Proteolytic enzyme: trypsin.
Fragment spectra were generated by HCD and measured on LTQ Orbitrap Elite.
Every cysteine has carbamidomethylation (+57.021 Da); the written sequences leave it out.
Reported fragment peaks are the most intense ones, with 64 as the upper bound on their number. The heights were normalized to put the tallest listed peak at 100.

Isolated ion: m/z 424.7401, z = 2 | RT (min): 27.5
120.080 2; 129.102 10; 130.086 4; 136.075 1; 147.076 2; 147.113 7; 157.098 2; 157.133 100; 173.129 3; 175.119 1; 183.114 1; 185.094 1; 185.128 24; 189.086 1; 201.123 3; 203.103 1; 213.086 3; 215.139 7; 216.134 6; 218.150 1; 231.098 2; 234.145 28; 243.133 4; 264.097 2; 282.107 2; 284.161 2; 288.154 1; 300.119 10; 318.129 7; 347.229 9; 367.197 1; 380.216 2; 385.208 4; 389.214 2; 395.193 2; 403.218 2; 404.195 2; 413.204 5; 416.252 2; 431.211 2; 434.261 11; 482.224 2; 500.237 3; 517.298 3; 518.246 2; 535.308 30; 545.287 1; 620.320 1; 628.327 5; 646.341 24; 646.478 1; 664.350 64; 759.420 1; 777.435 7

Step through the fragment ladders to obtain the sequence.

The precursor ion at m/z 424.7401 carries charge 2+, so its neutral mass is 847.466 Da.

The y series is read from the C-terminus and starts from water plus a proton (19.018):
y1 147.113: +128.095 = K
y2 234.145: +87.032 = S
y3 347.229: +113.084 = L/I
y4 434.261: +87.032 = S
y5 535.308: +101.047 = T
y6 664.350: +129.042 = E
y7 777.435: +113.085 = L/I
Delta (MH+ - last y): 71.04 = A

The peptide in the match is ALETSLSK, at 847.465 Da by calculation. Caveat: nothing in these steps tells L from I.

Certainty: 99%
Fragment annotation:
129.102,y1-18
130.086,y1-17
147.113,y1
157.133,a2
173.129,int. SL-28
183.114,int. SL-18
185.128,b2
189.086,int. TS
201.123,int. SL
203.103,int. ET-28
213.086,int. ET-18
215.139,int. LE-28
216.134,y2-18
231.098,int. ET
234.145,y2
243.133,int. LE
288.154,int. SLS
300.119,int. ETS-18
318.129,int. ETS
347.229,y3
380.216,y7-18^2+
416.252,y4-18
431.211,int. LETS
434.261,y4
517.298,y5-18
535.308,y5
646.341,y6-18
664.350,y6
759.420,y7-18
777.435,y7